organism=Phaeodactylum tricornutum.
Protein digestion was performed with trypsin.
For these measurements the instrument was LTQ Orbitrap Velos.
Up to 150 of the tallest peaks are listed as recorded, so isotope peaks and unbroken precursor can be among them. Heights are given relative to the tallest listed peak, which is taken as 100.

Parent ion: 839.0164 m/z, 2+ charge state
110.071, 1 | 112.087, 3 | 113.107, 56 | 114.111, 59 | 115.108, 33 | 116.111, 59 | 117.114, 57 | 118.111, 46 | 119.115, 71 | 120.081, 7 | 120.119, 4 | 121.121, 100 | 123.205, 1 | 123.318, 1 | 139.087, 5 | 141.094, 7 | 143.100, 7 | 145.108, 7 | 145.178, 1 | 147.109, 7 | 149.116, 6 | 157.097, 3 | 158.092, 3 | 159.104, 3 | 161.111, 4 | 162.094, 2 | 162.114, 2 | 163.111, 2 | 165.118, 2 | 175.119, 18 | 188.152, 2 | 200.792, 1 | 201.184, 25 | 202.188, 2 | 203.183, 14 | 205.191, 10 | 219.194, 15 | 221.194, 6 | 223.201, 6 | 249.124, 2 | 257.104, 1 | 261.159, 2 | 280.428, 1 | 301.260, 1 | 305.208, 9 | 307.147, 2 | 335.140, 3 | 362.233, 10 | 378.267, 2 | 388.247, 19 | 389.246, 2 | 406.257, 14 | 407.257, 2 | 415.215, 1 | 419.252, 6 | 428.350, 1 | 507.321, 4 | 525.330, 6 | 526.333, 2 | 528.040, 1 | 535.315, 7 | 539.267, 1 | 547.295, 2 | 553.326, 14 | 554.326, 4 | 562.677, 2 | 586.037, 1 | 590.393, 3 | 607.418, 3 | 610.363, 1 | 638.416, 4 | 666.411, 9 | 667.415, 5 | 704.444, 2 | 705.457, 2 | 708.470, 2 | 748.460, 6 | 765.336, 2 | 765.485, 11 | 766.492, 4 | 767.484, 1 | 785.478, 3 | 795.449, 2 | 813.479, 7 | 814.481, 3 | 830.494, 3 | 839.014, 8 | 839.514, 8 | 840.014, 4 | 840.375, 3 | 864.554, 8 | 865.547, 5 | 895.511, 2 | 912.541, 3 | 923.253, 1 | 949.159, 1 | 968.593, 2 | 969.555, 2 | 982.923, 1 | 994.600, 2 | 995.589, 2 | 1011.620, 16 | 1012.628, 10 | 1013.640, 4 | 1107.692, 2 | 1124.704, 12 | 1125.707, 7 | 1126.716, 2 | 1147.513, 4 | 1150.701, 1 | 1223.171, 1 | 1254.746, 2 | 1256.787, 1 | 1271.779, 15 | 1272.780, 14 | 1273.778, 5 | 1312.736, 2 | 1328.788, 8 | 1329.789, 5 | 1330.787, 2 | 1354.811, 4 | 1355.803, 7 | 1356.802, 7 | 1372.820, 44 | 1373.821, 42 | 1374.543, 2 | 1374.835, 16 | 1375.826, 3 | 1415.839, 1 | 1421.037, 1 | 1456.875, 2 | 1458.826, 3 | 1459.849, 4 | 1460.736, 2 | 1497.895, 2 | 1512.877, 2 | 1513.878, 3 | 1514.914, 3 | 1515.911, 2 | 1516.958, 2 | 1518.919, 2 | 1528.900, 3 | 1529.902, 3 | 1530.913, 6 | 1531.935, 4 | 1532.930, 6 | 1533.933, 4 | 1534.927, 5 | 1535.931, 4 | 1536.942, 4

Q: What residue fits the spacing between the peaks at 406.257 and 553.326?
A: Gap of 147.069 observed, consistent with residue mass 147.068 for phenylalanine (F).

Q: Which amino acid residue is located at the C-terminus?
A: R = arginine.

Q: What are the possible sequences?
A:
  (+304.21)-TFLFVGTK(+304.21)R | 99%

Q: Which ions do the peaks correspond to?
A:
121.12 reporter ion
119.12 reporter ion
114.11 reporter ion
116.11 reporter ion
117.11 reporter ion
113.11 reporter ion
118.11 reporter ion
115.11 reporter ion
175.12 y1
1011.62 y6
1271.78 y8
1272.78 y8 isotope
406.26 b1
553.33 b2
1124.70 y7
765.49 y4
1012.63 y6 isotope
666.41 b3
839.01 prec++
864.55 y5
839.51 prec++ isotope
1125.71 y7 isotope
535.32 b2-H2O
813.48 b4
525.33 a2
748.46 y4-NH3
1273.78 y8 2nd isotope
667.42 b3 isotope
638.42 a3
554.33 b2 isotope
1013.64 y6 2nd isotope
766.49 y4 isotope
840.01 prec++ 2nd isotope
120.12 reporter ion
814.48 b4 isotope
912.54 b5
830.49 prec-NH3++
785.48 a4
607.42 y2
590.39 y2-NH3
112.09 imm. R-NH3
158.09 y1-NH3
1254.75 y8-NH3
407.26 b1 isotope
1126.72 y7 2nd isotope
994.60 y6-NH3
378.27 a1
526.33 a2 isotope
708.47 y3

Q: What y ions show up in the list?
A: y1, y2, y3, y4, y5, y6, y7 and y8.

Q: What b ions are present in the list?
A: b1, b2, b3, b4 and b5.

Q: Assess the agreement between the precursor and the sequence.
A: The theoretical m/z is 839.0190, which gives an error of -3.1 ppm.

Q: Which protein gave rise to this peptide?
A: Small ribosomal subunit protein uS2c (rps2, A0T0E0), residues 66 to 74.